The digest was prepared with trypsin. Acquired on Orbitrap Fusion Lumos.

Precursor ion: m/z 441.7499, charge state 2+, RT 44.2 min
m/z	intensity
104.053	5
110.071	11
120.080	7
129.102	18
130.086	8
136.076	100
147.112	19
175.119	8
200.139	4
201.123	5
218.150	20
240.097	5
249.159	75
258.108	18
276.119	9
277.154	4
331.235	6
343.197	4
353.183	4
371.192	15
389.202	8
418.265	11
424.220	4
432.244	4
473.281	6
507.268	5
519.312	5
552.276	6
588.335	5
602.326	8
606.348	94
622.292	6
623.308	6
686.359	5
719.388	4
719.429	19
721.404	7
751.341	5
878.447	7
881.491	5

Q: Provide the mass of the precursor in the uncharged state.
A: 881.485 Da, found by subtracting 1.00728 from the m/z and multiplying the difference by 2.

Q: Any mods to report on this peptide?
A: None to report.

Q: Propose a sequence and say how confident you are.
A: YISTSLAK
ID confidence: confident, 99%

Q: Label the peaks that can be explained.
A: 147.11: y1, 218.15: y2, 331.24: y3, 418.27: y4, 519.31: y5, 606.35: y6, 719.43: y7, 277.15: b2, 129.10: y1-H2O, 130.09: y1-NH3, 200.14: y2-H2O, 201.12: y2-NH3, 588.34: y6-H2O, 249.16: a2, 258.11: STS-H2O internal, 276.12: STS internal, 389.20: ISTS internal, 136.08: imm(Y)

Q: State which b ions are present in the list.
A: b2.